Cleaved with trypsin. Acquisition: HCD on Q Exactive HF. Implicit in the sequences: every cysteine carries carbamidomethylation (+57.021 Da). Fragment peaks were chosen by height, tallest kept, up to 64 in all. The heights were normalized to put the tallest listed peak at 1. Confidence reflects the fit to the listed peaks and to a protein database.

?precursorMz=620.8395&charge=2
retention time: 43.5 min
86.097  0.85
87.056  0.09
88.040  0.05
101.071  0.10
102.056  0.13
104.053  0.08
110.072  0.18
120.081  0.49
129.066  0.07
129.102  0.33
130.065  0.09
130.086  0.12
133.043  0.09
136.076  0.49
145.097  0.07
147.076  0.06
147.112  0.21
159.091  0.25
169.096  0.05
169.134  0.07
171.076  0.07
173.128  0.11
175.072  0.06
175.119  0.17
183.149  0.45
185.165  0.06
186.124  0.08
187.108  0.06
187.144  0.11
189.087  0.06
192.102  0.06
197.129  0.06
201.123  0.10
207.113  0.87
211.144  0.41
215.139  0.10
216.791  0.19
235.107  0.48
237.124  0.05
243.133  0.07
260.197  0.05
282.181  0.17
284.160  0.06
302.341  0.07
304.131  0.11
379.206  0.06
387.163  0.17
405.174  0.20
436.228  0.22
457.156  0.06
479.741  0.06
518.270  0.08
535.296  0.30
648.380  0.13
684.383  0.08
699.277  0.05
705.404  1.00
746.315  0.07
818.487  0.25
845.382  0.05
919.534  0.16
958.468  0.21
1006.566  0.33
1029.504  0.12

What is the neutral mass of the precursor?
1239.664 Da, the result of (m/z minus 1.00728) times 2.

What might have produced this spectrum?
1. SFSTIGIVGGFR, probability 0.99

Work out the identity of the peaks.
m/z 86.097: imm L/I
m/z 120.081: imm F
m/z 171.076: internal-ST-H2O
m/z 175.119: y1+
m/z 187.144: internal-TI-CO
m/z 189.087: internal-ST
m/z 197.129: internal-TI-H2O
m/z 207.113: a2+
m/z 215.139: internal-TI
m/z 235.107: b2+
m/z 304.131: b3-H2O+
m/z 379.206: y3+
m/z 405.174: b4-H2O+
m/z 436.228: y4+
m/z 535.296: y5+
m/z 648.380: y6+
m/z 705.404: y7+
m/z 818.487: y8+
m/z 919.534: y9+
m/z 1006.566: y10+